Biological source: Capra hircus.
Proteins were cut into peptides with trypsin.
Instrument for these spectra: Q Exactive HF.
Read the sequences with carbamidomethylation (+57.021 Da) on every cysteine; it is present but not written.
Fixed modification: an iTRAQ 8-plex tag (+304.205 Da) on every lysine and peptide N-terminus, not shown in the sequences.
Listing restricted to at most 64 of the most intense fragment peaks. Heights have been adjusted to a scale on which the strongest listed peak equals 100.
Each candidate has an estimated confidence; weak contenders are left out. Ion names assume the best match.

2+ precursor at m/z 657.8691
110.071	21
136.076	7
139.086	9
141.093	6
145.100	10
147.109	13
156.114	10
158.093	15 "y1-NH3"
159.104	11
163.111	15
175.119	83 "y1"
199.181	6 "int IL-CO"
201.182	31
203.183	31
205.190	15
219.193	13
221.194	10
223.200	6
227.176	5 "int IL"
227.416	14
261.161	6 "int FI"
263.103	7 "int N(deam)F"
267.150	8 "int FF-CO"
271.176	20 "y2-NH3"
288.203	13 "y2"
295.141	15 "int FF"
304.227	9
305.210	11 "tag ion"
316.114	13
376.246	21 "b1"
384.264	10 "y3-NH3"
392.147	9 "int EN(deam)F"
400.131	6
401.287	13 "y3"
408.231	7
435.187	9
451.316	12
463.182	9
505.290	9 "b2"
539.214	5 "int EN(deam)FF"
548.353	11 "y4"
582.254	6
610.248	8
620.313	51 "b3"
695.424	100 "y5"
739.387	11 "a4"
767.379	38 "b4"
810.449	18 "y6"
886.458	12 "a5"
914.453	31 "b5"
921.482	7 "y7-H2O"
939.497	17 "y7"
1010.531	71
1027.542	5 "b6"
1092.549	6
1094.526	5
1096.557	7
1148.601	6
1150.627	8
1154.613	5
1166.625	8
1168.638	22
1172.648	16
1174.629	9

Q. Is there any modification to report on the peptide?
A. Yes, report deamidation on N3.

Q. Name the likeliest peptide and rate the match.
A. AEN(deam)FFILR
Match confidence: 0.99
Other candidates: none

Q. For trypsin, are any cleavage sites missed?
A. Zero missed sites.